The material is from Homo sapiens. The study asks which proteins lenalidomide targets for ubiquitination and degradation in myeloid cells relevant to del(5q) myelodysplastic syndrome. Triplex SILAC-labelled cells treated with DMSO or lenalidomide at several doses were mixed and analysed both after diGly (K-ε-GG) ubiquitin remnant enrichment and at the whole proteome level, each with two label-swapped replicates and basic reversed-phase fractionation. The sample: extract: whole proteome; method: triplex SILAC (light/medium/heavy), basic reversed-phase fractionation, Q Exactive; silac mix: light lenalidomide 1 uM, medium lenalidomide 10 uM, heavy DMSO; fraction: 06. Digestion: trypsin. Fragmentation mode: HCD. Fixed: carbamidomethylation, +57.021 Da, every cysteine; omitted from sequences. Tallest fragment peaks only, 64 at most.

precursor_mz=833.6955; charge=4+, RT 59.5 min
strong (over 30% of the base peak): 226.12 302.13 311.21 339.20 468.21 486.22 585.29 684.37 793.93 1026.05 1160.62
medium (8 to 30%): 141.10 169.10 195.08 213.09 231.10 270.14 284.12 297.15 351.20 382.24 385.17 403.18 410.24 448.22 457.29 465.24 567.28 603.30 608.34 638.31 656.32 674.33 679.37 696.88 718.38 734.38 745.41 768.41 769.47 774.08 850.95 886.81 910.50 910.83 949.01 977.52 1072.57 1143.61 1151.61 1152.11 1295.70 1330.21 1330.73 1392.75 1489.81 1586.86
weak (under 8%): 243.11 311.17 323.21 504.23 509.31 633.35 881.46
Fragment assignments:
457.29	y4
769.47	y7
1295.70	y12
1392.75	y13
696.88	y13 2+
1489.81	y14
745.41	y14 2+
1586.86	y15
793.93	y15 2+
850.95	y16 2+
949.01	y18 2+
977.52	y19 2+
1026.05	y20 2+
684.37	y20 3+
1160.62	y23 2+
774.08	y23 3+
886.81	y27 3+
910.50	y28 3+
231.10	b2
302.13	b3
403.18	b4
504.23	b5
603.30	b6
674.33	b7
1151.61	y23-H2O 2+
1152.11	y23-NH3 2+
213.09	b2-H2O
284.12	b3-H2O
385.17	b4-H2O
486.22	b5-H2O
585.29	b6-H2O
656.32	b7-H2O
141.10	int(AP-CO)
169.10	int(AP)
226.12	int(PAG)
270.14	int(PAT)
297.15	int(APAG)
311.17	int(PVN)
339.20	int(VAPA)
351.20	int(PGPV)
410.24	int(PSKP)
465.24	int(PGPVN)
910.83	y28 3+ isotope
Peptide: [Acetyl]-STATTVAPAGIPATPGPVNPPPPEVSNPSKPGRK [99%]
Monoisotopic mass: 3330.7572 Da
Error: -1.3 ppm
Explained intensity: 77%
Protein match: Bromodomain-containing protein 3 (BRD3, Q15059)
Measured neutral mass: 3330.753 Da